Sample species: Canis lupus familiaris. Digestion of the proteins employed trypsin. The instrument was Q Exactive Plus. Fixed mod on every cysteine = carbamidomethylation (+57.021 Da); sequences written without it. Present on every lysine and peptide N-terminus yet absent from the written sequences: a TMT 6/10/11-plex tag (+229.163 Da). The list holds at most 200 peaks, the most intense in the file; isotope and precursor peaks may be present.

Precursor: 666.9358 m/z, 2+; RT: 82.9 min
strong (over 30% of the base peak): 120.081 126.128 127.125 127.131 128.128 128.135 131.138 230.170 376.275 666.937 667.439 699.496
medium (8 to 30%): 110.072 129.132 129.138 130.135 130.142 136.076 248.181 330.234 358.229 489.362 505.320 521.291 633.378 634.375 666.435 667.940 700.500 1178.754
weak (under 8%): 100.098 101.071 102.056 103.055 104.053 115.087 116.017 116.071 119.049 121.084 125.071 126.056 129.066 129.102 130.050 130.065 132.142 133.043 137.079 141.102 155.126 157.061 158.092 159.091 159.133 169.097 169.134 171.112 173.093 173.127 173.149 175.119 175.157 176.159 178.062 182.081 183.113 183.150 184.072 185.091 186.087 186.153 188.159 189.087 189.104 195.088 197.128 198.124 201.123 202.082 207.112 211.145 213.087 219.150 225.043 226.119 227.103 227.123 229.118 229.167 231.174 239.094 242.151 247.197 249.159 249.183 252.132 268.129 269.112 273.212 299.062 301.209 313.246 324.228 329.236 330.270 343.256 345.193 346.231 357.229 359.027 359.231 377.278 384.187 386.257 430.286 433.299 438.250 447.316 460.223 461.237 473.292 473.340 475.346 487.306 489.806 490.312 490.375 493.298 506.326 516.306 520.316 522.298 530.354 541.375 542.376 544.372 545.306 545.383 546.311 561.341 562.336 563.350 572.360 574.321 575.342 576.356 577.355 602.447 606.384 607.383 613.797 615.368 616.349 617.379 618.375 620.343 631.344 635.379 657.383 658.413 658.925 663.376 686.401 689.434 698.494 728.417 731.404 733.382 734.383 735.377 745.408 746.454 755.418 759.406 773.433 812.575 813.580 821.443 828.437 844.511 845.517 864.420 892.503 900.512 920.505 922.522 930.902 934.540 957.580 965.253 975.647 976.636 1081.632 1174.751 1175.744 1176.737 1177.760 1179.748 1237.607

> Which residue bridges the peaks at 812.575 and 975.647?
The separation is 163.072, consistent with tyrosine (Y) at residue mass 163.063.

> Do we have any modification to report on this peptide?
No reportable modification.

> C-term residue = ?
Residue: lysine (K).

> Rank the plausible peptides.
QYLPLLK
Estimated confidence: secure, 99%
Other contenders: none found

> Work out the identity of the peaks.
666.94 → precursor^2
131.14 → tag reporter
127.13 → tag reporter
126.13 → tag reporter
230.17 → intact tag
128.13 → tag reporter
667.44 → precursor^2 iso1
127.13 → tag reporter
376.28 → y1
699.50 → y4
128.14 → tag reporter
358.23 → b1
129.13 → tag reporter
521.29 → b2
634.38 → b3
130.14 → tag reporter
130.14 → tag reporter
129.14 → tag reporter
136.08 → imm Y
700.50 → y4 iso1
489.36 → y2
667.94 → precursor^2 iso2
330.23 → a1
975.65 → y6
493.30 → a2
101.07 → imm Q
635.38 → b3 iso1
812.58 → y5
606.38 → a3
377.28 → y1 iso1
522.30 → b2 iso1
231.17 → intact tag iso1
844.51 → b5
602.45 → y3
132.14 → tag reporter iso1
813.58 → y5 iso1
359.23 → b1 iso1
137.08 → imm Y iso1
324.23 → internal LPL
845.52 → b5 iso1
607.38 → a3 iso1

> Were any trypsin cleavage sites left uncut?
No, none.

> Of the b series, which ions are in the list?
b1, b2, b3 and b5.

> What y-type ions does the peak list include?
y1, y2, y3, y4, y5 and y6.

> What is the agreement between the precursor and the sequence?
The computed m/z is 666.9364; the error is therefore -0.9 ppm.